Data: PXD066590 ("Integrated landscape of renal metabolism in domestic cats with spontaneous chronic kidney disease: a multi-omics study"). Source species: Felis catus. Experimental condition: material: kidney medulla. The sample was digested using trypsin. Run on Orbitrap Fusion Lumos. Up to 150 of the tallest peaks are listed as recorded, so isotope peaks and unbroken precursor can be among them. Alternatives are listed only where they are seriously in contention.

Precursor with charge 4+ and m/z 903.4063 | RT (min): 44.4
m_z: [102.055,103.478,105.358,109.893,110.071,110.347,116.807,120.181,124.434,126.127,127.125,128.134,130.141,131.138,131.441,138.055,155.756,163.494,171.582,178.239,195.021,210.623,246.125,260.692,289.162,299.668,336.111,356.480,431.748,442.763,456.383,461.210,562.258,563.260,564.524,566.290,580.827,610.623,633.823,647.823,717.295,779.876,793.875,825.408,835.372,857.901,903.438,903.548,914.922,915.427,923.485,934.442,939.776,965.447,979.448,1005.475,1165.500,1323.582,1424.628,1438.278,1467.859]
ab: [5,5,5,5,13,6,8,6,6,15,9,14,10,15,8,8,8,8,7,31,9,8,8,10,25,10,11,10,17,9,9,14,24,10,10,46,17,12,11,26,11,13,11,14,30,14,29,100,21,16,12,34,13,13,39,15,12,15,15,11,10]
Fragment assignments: 102.055 = imm. E, 110.071 = imm. H, 126.127 = reporter, 127.125 = reporter, 128.134 = reporter, 130.141 = reporter, 131.138 = reporter, 289.162 = y2, 461.210 = y4, 562.258 = y5, 563.260 = y5 iso1, 566.290 = b9^2, 647.823 = b10^2, 793.875 = b12^2, 835.372 = y7, 857.901 = b13^2, 914.922 = b14^2, 915.427 = b14^2 iso1, 923.485 = b7, 934.442 = y8, 979.448 = b15^2, 1005.475 = y9, 1165.500 = y10, 1323.582 = y12, 1424.628 = y13
Proposed peptide: [TMT6plex]-AAEAHVDAHYYEQNEQTTGTC[Carbamidomethyl]AVC[Carbamidomethyl]ITGDNR
Probability correct: 99%
Molecular formula: C146[13C]4H229N44[15N]O55S2
Calculated monoisotopic mass: 3609.6052 Da
Share of listed intensity explained: 49%
Cleavages seen: 16 of 29
Protein match: Adenosine kinase (ADK, A0ABI8A0C3)
Residues: 149-178